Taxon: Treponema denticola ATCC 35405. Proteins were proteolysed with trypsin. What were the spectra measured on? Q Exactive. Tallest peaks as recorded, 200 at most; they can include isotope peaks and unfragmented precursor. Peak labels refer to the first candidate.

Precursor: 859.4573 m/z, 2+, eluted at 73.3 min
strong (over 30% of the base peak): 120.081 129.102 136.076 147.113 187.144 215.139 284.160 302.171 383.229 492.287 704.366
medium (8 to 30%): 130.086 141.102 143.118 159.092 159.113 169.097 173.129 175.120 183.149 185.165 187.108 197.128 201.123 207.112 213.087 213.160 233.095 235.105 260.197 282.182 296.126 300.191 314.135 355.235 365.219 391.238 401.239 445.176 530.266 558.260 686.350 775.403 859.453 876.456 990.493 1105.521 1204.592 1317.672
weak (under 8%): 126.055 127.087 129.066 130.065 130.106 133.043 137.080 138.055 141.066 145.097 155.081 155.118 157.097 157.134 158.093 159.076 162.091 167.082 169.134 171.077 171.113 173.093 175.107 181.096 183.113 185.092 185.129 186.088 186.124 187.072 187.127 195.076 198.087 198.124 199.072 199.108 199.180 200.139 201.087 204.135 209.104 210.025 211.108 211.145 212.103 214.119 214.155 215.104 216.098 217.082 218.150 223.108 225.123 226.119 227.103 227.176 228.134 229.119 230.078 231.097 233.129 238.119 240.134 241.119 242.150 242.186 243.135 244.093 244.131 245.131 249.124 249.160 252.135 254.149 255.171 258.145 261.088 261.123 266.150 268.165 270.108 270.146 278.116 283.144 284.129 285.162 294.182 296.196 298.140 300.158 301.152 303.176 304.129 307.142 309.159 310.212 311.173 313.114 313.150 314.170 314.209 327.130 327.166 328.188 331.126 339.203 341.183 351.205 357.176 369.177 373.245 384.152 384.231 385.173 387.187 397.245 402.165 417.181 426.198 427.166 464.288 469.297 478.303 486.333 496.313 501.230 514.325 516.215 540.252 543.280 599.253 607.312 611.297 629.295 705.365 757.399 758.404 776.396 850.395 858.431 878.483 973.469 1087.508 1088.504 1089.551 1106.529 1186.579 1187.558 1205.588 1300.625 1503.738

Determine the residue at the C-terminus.
K (lysine).

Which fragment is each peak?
[(147.113, "y1"), (260.197, "y2"), (391.238, "y3"), (492.287, "y4"), (607.312, "y5"), (704.366, "y6"), (775.403, "y7"), (876.456, "y8"), (990.493, "y9"), (1105.521, "y10"), (1204.592, "y11"), (1317.672, "y12"), (215.139, "b2"), (302.171, "b3"), (401.239, "b4"), (514.325, "b5"), (129.102, "y1-H2O"), (130.086, "y1-NH3"), (242.186, "y2-H2O"), (686.350, "y6-H2O"), (757.399, "y7-H2O"), (973.469, "y9-NH3"), (1087.508, "y10-H2O"), (1186.579, "y11-H2O"), (1187.558, "y11-NH3"), (197.128, "b2-H2O"), (284.160, "b3-H2O"), (383.229, "b4-H2O"), (496.313, "b5-H2O"), (187.144, "a2"), (373.245, "a4"), (486.333, "a5"), (859.453, "prec++"), (141.102, "int. AP-CO"), (145.097, "int. TA-CO"), (155.081, "int. TA-H2O"), (159.113, "int. SV-CO"), (169.097, "int. AP"), (173.093, "int. TA"), (173.129, "int. LS-CO"), (183.113, "int. LS-H2O"), (185.092, "int. PD-CO"), (185.165, "int. VI-CO"), (187.108, "int. SV"), (198.087, "int. NT-H2O"), (199.072, "int. DT-H2O"), (201.123, "int. LS"), (213.087, "int. PD"), (213.160, "int. VI"), (215.104, "int. VD"), (216.098, "int. NT"), (217.082, "int. DT"), (230.078, "int. DN"), (233.095, "int. TM"), (245.131, "int. MI"), (252.135, "int. TAP-H2O"), (270.146, "int. TAP"), (282.182, "int. LSV-H2O"), (296.126, "int. PDT-H2O"), (300.191, "int. LSV"), (313.114, "int. DNT-H2O"), (314.135, "int. PDT"), (328.188, "int. IVD"), (331.126, "int. DNT"), (385.173, "int. TAPD"), (402.165, "int. DNTA"), (445.176, "int. PDTM"), (558.260, "int. PDTMI"), (130.106, "y1-H2O M+1"), (285.162, "b3-H2O M+1"), (303.176, "b3 M+1"), (384.231, "b4-H2O M+1"), (705.365, "y6 M+1"), (1106.529, "y10 M+1"), (1205.588, "y11 M+1")]

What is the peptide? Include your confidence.
TLSVIVDNTAPDTMIK
How sure: 0.99

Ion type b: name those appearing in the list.
b2, b3, b4 and b5.

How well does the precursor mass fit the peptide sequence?
+1.9 ppm, based on a calculated m/z of 859.4557.